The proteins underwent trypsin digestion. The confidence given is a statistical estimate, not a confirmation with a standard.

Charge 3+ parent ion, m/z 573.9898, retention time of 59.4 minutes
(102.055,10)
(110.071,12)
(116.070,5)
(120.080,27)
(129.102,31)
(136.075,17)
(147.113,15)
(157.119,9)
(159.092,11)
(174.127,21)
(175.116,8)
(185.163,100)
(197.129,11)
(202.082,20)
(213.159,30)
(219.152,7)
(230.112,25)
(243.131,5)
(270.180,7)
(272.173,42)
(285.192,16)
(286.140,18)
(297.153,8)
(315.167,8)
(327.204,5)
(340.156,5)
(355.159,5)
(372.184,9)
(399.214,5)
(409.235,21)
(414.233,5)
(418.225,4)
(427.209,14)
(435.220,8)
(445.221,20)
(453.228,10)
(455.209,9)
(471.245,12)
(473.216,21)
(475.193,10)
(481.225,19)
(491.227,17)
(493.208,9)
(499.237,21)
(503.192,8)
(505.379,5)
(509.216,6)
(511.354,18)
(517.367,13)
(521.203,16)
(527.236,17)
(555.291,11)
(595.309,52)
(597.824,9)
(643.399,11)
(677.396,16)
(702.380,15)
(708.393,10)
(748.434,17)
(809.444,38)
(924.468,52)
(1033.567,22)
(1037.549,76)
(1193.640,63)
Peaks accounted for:
mz,ion
185.163,a2
1037.549,y8
1193.640,y10
924.468,y7
595.309,y4
272.173,y2
809.444,y6
213.159,b2
409.235,y3
202.082,NS internal
110.071,imm(H)
159.092,imm(W)
708.393,y5
372.184,NSLG internal
175.116,y1
315.167,NSL internal
297.153,NSL-H2O internal
270.180,LGV internal
327.204,b3
414.233,b4
Top hit: IVNSLGVLDTIWHPR
Confidence: weak
Competing matches: LVNSLGVLDTIWHPR, weak
Leucine and isoleucine cannot be told apart here.
Precursor neutral mass: 1718.948 Da